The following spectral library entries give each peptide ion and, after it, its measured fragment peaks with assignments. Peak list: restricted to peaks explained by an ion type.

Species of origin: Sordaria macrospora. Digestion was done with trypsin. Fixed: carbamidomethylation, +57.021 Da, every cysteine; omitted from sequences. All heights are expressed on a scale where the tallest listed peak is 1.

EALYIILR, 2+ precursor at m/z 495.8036
84.045 / 0.016 [imm. E-H2O]; 86.097 / 0.785 [imm. L/I]; 102.056 / 0.057 [a1]; 136.076 / 0.900 [imm. Y]; 158.093 / 0.015 [y1-NH3];
173.092 / 0.236 [a2]; 175.119 / 0.262 [y1]; 183.077 / 0.132 [b2-H2O]; 199.180 / 0.043 [internal II-CO]; 201.087 / 0.352 [b2];
227.175 / 0.042 [internal II]; 249.160 / 0.258 [internal LY-CO]; 271.177 / 0.096 [y2-NH3]; 277.155 / 0.128 [internal LY]; 288.203 / 0.176 [y2];
296.161 / 0.085 [b3-H2O]; 314.172 / 0.079 [b3]; 384.262 / 0.044 [y3-NH3]; 390.238 / 0.039 [internal LYI]; 401.288 / 0.630 [y3];
459.224 / 0.099 [b4-H2O]; 503.324 / 0.012 [internal LYII]; 514.373 / 1.000 [y4]; 677.436 / 0.808 [y5]; 790.519 / 0.262 [y6]
Match confidence: 0.99